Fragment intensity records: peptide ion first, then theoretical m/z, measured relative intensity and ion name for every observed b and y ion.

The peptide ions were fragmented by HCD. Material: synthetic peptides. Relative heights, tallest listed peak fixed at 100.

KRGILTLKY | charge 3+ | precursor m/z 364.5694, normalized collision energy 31
182.081 66 y1
228.158 9 b4^2+
262.658 6 y4^2+
284.700 6 b5^2+
285.203 6 b2
310.176 100 y2
335.224 6 b6^2+
342.225 11 b3
391.766 6 b7^2+
423.260 26 y3
455.309 34 b4
455.813 6 b8^2+
524.308 40 y4
568.393 17 b5
637.392 6 y5
669.441 14 b6
782.525 17 b7

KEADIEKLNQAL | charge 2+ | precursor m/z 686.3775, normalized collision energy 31
132.102 47 y1
203.139 18 y2
258.145 59 b2
329.182 32 b3
331.198 24 y3
444.209 97 b4
521.282 47 b9^2+
557.293 94 b5
558.325 24 y5
585.312 47 b10^2+
620.830 100 b11^2+
814.430 47 b7
815.462 53 y7
927.515 50 b8
928.546 82 y8
1041.557 47 b9
1043.573 26 y9
1114.610 94 y10
1243.653 68 y11

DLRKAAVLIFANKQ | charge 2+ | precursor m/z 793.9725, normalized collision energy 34
147.076 100 y1
229.118 5 b2
275.171 34 y2
377.732 2 b7^2+
385.219 7 b3
389.214 14 y3
434.274 10 b8^2+
460.251 7 y4
490.816 8 b9^2+
513.314 4 b4
564.350 3 b10^2+
584.352 3 b5
599.869 4 b11^2+
607.320 12 y5
656.890 4 b12^2+
720.938 14 b13^2+
736.459 13 y13^2+
754.457 11 b7
867.541 22 b8
980.625 21 b9
1127.693 16 b10
1198.731 17 b11
1312.774 13 b12

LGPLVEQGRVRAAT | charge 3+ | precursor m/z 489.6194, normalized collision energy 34
120.066 1 y1
171.113 6 b2
268.166 7 b3
418.241 1 y4
429.749 13 y8^2+
494.270 23 y9^2+
517.309 2 y5
543.804 100 y10^2+
600.346 98 y11^2+
648.873 44 y12^2+
677.383 90 y13^2+

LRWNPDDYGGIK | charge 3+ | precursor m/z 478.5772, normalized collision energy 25
147.113 6 y1
260.197 2 y2
269.155 3 y5^2+
270.192 8 b2
285.661 8 b4^2+
317.218 3 y3
334.187 4 b5^2+
374.240 30 y4
391.701 11 b6^2+
432.709 86 y8^2+
449.214 5 b7^2+
456.272 4 b3
537.303 21 y5
570.315 100 b4
644.309 4 b11^2+
652.330 52 y6
660.820 3 y11^2+
767.357 19 y7
782.394 2 b6
864.410 11 y8
897.421 4 b7

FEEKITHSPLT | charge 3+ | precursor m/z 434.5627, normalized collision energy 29
120.066 100 y1
277.118 34 b2
330.202 4 y3
406.161 6 b3
417.234 2 y4
443.227 14 b7^2+
486.743 42 b8^2+
535.269 30 b9^2+
577.806 17 y10^2+
591.811 9 b10^2+
647.340 4 b5
748.388 2 b6
885.446 4 b7
972.479 9 b8

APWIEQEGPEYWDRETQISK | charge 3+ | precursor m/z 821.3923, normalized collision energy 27
147.113 5 y1
169.097 27 b2
234.145 15 y2
347.229 4 y3
355.176 45 b3
431.243 7 y7^2+
468.261 19 b4
475.287 2 y4
488.757 1 y8^2+
576.335 4 y5
581.796 2 y9^2+
597.303 11 b5
663.328 6 y10^2+
705.378 1 y6
725.362 4 b6
776.376 11 y12^2+
804.886 55 y13^2+
854.404 10 b7
861.479 4 y7
869.408 28 y14^2+
911.426 3 b8
933.437 33 y15^2+
943.921 1 b15^2+
976.506 2 y8
997.958 100 y16^2+
1054.500 71 y17^2+
1058.474 5 b17^2+
1115.016 2 b18^2+
1137.521 2 b10
1147.540 45 y18^2+
1158.532 2 b19^2+
1162.585 2 y9
1608.765 2 y13

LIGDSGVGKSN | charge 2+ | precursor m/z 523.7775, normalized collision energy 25
133.061 3 y1
220.093 2 y2
227.175 32 b2
284.197 3 b3
348.188 1 y3
399.224 5 b4
405.209 9 y4
457.751 2 b10^2+
467.235 6 y10^2+
486.256 2 b5
504.278 2 y5
561.299 7 y6
642.346 3 b7
648.331 12 y7
763.358 5 y8
820.380 100 y9
827.462 1 b9
914.494 2 b10
933.464 7 y10

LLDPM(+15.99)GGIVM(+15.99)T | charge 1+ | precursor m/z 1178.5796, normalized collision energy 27
267.101 7 y2
342.202 2 b3
366.169 7 y3
439.255 2 b4
536.275 2 y5
586.291 13 b5
593.296 9 y6
643.312 10 b6
700.333 40 b7
740.332 3 y7
813.417 79 b8
837.384 100 y8
912.486 57 b9
952.411 18 y9
1059.521 21 b10
1065.495 1 y10